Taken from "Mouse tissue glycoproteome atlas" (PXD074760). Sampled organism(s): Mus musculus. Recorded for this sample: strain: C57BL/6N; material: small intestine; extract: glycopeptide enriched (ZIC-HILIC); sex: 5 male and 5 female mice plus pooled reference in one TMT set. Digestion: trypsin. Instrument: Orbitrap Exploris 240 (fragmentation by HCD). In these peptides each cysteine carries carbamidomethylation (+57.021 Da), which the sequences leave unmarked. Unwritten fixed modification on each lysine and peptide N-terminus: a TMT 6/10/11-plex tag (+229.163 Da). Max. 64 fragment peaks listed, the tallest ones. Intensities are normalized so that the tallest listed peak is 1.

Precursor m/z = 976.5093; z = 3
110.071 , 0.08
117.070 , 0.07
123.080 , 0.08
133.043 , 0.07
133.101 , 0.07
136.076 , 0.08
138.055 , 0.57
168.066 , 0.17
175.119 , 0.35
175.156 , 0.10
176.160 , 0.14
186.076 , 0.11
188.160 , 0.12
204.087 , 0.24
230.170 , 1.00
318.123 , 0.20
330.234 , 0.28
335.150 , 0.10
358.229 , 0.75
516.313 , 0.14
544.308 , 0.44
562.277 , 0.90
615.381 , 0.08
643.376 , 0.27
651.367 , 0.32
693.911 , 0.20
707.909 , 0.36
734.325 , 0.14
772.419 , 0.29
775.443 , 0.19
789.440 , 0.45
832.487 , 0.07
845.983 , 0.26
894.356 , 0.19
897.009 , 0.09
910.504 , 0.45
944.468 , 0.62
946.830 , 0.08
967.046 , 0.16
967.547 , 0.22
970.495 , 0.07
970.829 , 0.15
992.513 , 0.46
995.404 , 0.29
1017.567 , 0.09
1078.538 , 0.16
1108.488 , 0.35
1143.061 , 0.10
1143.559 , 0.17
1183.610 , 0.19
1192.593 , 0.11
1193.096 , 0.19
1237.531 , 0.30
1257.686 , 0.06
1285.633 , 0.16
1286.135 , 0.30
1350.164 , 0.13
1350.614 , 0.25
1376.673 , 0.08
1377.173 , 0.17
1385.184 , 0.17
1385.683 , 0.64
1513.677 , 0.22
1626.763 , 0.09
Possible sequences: {"QWVEGDKLYLELTCGDQVCR": "99%"}
Modifications: only the fixed ones | Formula: C122[13C]8H205N31[15N]2O39S2 | Explained intensity: 76% | Protein: Retinol-binding protein 2 (Rbp2, Q08652) | Location: 109-128 | Neutral mass: 2926.506 Da
Marked peaks: 230.170 = cleaved tag; 562.277 = y4; 358.229 = b1; 944.468 = b6; 992.513 = y14²⁺; 789.440 = b9²⁺; 910.504 = b11²⁺; 544.308 = b2; 707.909 = b8²⁺; 175.119 = y1; 1108.488 = y9; 651.367 = b7²⁺; 1286.135 = y19²⁺ isotope; 1237.531 = y10; 995.404 = y8; 772.419 = b4; 330.234 = a1; 643.376 = b3; 845.983 = b10²⁺; 1350.614 = y11; 967.547 = b12²⁺ isotope; 1513.677 = y12; 318.123 = y2-NH3; 1183.610 = b16²⁺; 894.356 = y7; 1193.096 = y18²⁺ isotope; 1143.559 = y17²⁺ isotope; 1285.633 = y19²⁺; 967.046 = b12²⁺; 1078.538 = y16²⁺; 970.829 = parent-NH3³⁺; 516.313 = a2; 734.325 = y6; 1192.593 = y18²⁺; 335.150 = y2; 1143.061 = y17²⁺; 1626.763 = y13; 1017.567 = b13²⁺; 136.076 = imm. Y; 615.381 = a3; 970.495 = parent-H2O³⁺; 133.043 = imm. C(cam)